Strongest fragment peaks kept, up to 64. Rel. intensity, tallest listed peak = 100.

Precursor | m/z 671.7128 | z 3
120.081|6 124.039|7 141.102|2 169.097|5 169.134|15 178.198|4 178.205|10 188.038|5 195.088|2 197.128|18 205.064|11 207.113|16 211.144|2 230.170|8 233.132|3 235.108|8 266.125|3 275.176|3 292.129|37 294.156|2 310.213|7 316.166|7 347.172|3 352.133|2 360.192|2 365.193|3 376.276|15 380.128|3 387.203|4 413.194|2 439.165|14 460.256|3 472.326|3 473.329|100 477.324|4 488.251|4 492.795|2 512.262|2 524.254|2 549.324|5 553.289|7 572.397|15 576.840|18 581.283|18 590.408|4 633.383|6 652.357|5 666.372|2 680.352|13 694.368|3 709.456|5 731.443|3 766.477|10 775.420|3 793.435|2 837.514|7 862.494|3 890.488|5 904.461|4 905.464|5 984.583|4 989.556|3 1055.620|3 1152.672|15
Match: SFGM[+15.9949]IPVLPAFAGHVPK[+229.1629]
Probability: 99%
Modifications: oxidation on M4 and a TMT 6/10/11-plex tag on K17
Molecular formula: C93[13C]4H150N21[15N]O22S
Mass error: +2.3 ppm
Matched intensity: 78%
Backbone bonds with an ion: 14 of 16
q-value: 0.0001
Protein: Alpha-N-acetylglucosaminidase (Naglu, O88325)
Organism: Mus musculus
Precursor neutral mass: 2012.117 Da
Residues whose order the peaks leave open: S1-F2, P6-V7
Annotation: 376.276 is y1, 473.329 is y2, 572.397 is y3, 709.456 is y4, 766.477 is y5, 837.514 is y6, 984.583 is y7, 492.795 is y7(2+), 1055.620 is y8, 1152.672 is y9, 576.840 is y9(2+), 633.383 is y10(2+), 731.443 is y12(2+), 235.108 is b2, 292.129 is b3, 439.165 is b4, 488.251 is b5-CH4SO, 207.113 is a2, 141.102 is int(PA-CO), 169.097 is int(PA), 169.134 is int(PV-CO), 195.088 is int(GH), 197.128 is int(PV), 205.064 is int(GM[+15.9949]), 211.144 is int(IP), 266.125 is int(AGH), 294.156 is int(GHV), 310.213 is int(IPV), 316.166 is int(PAF), 347.172 is int(AFAG), 352.133 is int(FGM[+15.9949]), 365.193 is int(AGHV), 387.203 is int(PAFA), 413.194 is int(FAGH), 581.283 is int(PAFAGH), 120.081 is imm F, 230.170 is cleaved tag

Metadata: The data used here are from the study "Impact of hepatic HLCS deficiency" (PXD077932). Species of origin: Mus musculus. Conditions of this sample: run type: fraction series; material: liver; genotype: Hlcs floxed; time: 24 h fasted; tmt mix: eGFP-injected control and iCre-injected Hlcs liver knockout; fraction: 11. For digestion, trypsin was used. Acquisition details: instrument Orbitrap Fusion Lumos, fragmentation HCD.